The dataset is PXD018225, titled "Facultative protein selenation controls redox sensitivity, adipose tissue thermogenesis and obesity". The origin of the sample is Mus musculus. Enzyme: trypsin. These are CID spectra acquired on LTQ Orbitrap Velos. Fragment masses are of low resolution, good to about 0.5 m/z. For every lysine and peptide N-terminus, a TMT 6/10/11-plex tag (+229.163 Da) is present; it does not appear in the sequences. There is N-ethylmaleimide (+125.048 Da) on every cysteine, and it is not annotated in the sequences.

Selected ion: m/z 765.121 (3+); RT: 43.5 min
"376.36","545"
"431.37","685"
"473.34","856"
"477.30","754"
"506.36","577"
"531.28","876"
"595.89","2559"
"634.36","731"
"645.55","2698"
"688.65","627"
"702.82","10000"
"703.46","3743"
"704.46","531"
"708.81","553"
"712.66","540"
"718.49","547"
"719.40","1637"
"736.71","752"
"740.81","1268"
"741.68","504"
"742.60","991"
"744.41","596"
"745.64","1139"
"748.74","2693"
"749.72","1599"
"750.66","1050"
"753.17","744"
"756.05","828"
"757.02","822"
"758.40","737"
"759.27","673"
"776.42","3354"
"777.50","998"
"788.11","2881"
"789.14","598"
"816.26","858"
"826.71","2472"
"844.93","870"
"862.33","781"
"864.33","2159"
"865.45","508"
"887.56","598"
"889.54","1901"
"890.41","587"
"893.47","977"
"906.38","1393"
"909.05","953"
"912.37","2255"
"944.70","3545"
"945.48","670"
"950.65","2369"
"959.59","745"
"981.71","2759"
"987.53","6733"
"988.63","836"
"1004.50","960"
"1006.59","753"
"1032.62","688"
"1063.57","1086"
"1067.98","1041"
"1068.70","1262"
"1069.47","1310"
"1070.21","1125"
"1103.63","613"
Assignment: TKPYIQ(+0.98)VDIGGGQTK (0.98)
Modified residues: deamidation on Q6; Formula: C95[13C]12H176N21[15N]3O30; Bond coverage: 10 of 14; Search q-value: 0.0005; From protein: Endoplasmic reticulum chaperone BiP (Hspa5, P20029); Order not fixed by the main ion series: T1-K2, P3-I5
Annotated peaks:
b8^2+	702.82
y8-17	987.53
y6	776.42
b10^2+	788.11
b7^2+	645.55
b6^2+	595.89
b14-18^2+	950.65
y7	889.54
y5	719.40
y6 isotope	777.50
y8	1004.50
b13^2+	909.05
b5^2+	531.28
b12^2+	844.93
y8-17 isotope	988.63
y2	477.30
b14^2+	959.59
y6-18	758.40
b2	688.65
y9	1103.63
y7 isotope	890.41
y1	376.36